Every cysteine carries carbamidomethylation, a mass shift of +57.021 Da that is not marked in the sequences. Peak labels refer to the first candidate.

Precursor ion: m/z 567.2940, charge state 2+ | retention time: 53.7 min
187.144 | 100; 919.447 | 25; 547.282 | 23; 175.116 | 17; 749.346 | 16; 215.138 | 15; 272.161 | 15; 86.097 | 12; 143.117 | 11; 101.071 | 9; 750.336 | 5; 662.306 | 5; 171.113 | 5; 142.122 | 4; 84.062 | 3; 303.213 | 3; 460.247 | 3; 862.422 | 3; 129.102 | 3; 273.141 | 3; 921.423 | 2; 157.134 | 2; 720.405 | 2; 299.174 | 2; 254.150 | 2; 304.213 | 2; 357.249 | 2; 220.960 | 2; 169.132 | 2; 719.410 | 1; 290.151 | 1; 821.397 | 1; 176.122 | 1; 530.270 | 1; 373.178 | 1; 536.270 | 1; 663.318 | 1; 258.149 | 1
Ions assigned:
m/z 175.116: y(1)
m/z 290.151: y(2)
m/z 460.247: y(4)
m/z 547.282: y(5)
m/z 662.306: y(6)
m/z 749.346: y(7)
m/z 862.422: y(8)
m/z 919.447: y(9)
m/z 215.138: b(2)
m/z 272.161: b(3)
m/z 254.150: b(3)-18
m/z 187.144: a(2)
m/z 143.117: int. IG-28
m/z 171.113: int. IG
m/z 86.097: imm. L/I
Sequence: TIGLSDSGIDR
Est. probability: 0.99
Lower-ranked matches: none
Precursor mass error: +0.9 ppm; Residues the ladder does not order: T1-I2, G8-I9

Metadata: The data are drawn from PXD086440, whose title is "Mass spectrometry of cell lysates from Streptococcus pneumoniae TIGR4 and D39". Species in the dataset: Streptococcus pneumoniae TIGR4 and Streptococcus pneumoniae D39. The peptides result from digestion with trypsin. Acquired on Q Exactive HF.